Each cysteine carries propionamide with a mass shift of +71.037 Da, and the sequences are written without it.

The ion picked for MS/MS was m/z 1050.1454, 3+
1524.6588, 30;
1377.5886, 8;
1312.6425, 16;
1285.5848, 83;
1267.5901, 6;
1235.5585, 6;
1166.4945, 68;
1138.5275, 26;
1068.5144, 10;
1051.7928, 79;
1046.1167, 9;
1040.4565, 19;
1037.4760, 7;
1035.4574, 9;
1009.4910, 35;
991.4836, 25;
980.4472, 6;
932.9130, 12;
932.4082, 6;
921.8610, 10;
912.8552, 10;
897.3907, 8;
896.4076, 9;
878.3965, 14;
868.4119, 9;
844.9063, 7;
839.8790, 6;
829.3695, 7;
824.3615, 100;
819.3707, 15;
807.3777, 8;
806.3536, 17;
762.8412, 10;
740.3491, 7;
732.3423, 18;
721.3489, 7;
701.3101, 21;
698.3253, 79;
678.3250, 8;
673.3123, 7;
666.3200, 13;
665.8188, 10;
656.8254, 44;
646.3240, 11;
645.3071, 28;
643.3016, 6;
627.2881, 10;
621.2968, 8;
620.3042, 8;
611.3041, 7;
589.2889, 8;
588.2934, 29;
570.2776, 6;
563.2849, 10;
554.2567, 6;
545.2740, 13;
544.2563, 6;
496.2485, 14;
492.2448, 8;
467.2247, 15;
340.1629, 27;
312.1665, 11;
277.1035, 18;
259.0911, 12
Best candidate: LYQSAGGM(+15.99)PGGMPGGFPGGGAPPSGGASSGPTIEE
Estimated probability: 90%
Theoretical neutral mass: 3147.3914 Da; Precursor error: +7.3 ppm; Explained intensity: 45%; Cleavages seen: 14 of 34; From protein: Heat shock cognate 71 kDa protein (HSPA8, P11142); Location: 610-644; Neutral mass: 3147.414 Da; Cleavage: one end was not made by the enzyme
Peaks accounted for:
1524.6588, 30 b16;
1377.5886, 8 b15;
1312.6425, 16 n/a;
1285.5848, 83 y14;
1267.5901, 6 y14-H2O;
1235.5585, 6 n/a;
1166.4945, 68 b12;
1138.5275, 26 n/a;
1068.5144, 10 n/a;
1051.7928, 79 n/a;
1046.1167, 9 n/a;
1040.4565, 19 n/a;
1037.4760, 7 n/a;
1035.4574, 9 b11;
1009.4910, 35 n/a;
991.4836, 25 n/a;
980.4472, 6 n/a;
932.9130, 12 n/a;
932.4082, 6 n/a;
921.8610, 10 n/a;
912.8552, 10 n/a;
897.3907, 8 n/a;
896.4076, 9 n/a;
878.3965, 14 n/a;
868.4119, 9 n/a;
844.9063, 7 n/a;
839.8790, 6 n/a;
829.3695, 7 n/a;
824.3615, 100 b8;
819.3707, 15 y8;
807.3777, 8 n/a;
806.3536, 17 b8-H2O;
762.8412, 10 n/a;
740.3491, 7 n/a;
732.3423, 18 y7;
721.3489, 7 n/a;
701.3101, 21 n/a;
698.3253, 79 n/a;
678.3250, 8 n/a;
673.3123, 7 n/a;
666.3200, 13 n/a;
665.8188, 10 n/a;
656.8254, 44 n/a;
646.3240, 11 n/a;
645.3071, 28 y6;
643.3016, 6 n/a;
627.2881, 10 n/a;
621.2968, 8 n/a;
620.3042, 8 b6;
611.3041, 7 n/a;
589.2889, 8 n/a;
588.2934, 29 y5;
570.2776, 6 y5-H2O;
563.2849, 10 b5;
554.2567, 6 n/a;
545.2740, 13 b5-H2O;
544.2563, 6 n/a;
496.2485, 14 n/a;
492.2448, 8 b4;
467.2247, 15 int. PPSGGA;
340.1629, 27 int. PGGGA;
312.1665, 11 n/a;
277.1035, 18 y2;
259.0911, 12 y2-H2O

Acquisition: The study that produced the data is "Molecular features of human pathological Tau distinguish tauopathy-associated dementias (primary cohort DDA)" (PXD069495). The sample analysed here came from Homo sapiens. Conditions of this sample: material: cerebral cortex; clinical group: Alzheimer disease; extract: sarkosyl-insoluble fraction. The proteins had been digested by trypsin. Acquisition instrument: timsTOF Pro.